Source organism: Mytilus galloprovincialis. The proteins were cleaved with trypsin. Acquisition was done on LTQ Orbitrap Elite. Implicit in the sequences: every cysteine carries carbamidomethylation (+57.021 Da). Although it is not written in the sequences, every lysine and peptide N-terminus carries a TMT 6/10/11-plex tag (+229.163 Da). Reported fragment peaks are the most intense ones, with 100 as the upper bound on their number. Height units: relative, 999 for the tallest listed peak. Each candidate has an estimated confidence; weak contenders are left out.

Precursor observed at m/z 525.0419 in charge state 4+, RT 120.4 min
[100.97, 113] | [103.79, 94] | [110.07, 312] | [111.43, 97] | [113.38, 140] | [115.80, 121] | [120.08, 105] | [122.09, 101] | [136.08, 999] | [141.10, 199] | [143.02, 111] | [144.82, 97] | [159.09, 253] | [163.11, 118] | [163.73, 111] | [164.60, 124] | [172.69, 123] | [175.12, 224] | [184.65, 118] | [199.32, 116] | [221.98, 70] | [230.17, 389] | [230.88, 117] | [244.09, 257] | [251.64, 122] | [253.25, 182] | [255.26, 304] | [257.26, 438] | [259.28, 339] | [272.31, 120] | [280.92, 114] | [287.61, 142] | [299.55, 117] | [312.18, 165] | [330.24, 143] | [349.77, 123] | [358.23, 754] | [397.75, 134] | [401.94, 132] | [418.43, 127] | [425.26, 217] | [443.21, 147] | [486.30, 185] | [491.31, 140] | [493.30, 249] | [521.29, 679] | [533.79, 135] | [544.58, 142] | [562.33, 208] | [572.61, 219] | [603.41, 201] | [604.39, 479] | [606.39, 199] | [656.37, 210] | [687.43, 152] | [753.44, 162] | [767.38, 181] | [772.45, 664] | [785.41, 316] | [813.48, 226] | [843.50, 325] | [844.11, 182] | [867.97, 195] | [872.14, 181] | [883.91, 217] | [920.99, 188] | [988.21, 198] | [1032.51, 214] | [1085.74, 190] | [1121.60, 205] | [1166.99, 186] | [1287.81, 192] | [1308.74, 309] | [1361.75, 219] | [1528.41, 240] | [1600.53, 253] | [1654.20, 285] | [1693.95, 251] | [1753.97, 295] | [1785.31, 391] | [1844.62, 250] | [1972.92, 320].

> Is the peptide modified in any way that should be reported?
No, none to report.

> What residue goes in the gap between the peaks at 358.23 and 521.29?
The interval measures 163.06 and matches tyrosine (Y), residue mass 163.06.

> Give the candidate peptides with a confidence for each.
QYYTLLNEAPLHLHR, probability 99%

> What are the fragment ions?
[(110.07, "H immonium"), (136.08, "Y immonium"), (175.12, "y1"), (230.17, "tag ion"), (312.18, "y2"), (330.24, "a1"), (358.23, "b1"), (425.26, "y3"), (493.30, "a2"), (521.29, "b2"), (562.33, "y4"), (656.37, "a3"), (772.45, "y6"), (785.41, "b4"), (843.50, "y7")]

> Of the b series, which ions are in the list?
b1, b2 and b4.

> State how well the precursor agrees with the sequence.
Using the theoretical m/z of 525.0415, one obtains an error of +0.7 ppm.

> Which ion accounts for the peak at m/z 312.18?
The identity of the m/z 312.18 peak is y2: the last 2 residues (HR), charge 1+.

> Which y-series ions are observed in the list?
y1, y2, y3, y4, y6 and y7.